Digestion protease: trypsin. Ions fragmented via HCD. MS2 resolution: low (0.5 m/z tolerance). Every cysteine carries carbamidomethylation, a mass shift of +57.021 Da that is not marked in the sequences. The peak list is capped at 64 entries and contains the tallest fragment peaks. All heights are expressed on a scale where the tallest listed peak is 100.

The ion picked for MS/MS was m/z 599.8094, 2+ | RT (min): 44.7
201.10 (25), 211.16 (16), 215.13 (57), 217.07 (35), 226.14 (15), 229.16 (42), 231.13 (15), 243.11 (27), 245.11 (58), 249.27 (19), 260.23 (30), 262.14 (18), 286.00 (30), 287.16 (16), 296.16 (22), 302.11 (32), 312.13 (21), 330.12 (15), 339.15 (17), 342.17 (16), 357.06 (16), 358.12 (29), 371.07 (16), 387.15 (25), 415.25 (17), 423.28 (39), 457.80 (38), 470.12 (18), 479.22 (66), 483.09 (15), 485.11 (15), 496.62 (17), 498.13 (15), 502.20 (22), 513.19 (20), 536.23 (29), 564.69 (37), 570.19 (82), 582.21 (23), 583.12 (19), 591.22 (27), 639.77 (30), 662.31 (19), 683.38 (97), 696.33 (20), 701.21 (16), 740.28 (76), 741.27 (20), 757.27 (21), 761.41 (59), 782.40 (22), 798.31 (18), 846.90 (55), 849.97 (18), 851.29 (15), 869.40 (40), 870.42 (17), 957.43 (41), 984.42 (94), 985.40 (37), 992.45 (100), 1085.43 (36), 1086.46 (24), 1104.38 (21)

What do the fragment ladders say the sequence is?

The precursor at m/z 599.8094 with charge 2+ has a neutral mass of 1197.604 Da.

y ladder, read from the C-terminal end, beginning with water plus a proton (19.018):
y ion 423.28: +404.26 = a stretch that the mass alone does not identify
y ion 536.23: +112.95 = L/I
y ion 683.38: +147.15 = F
y ion 740.28: +56.90 = G
y ion 869.40: +129.12 = E
y ion 984.42: +115.02 = D
y ion 1085.43: +101.01 = T
From the last y ion to the intact peptide (MH+): 113.18 = L/I

In the b series, reading runs from the N-terminus and begins at a proton (1.007):
b2 215.13: +214.12 = tentatively D + V, or L/I + T, order unknown
b3 330.12: +114.99 = D

Sequence with mass gaps: LTDEGFL(404.26 Da). Any L could be I.

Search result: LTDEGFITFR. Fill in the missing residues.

- TFR: calculated 404.217, observed 404.26
Peptide mass: 1197.603 Da (calculated).

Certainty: confident
Ions assigned: y3 at 423.28, y4 at 536.23, y5 at 683.38, y5++ at 342.17, y6 at 740.28, y7 at 869.40, y8 at 984.42, y9 at 1085.43, b2 at 215.13, b3 at 330.12, b3-H2O at 312.13, b5-H2O at 498.13, a3 at 302.11, y6 isotope at 741.27, y7 isotope at 870.42, y8 isotope at 985.40, y9 isotope at 1086.46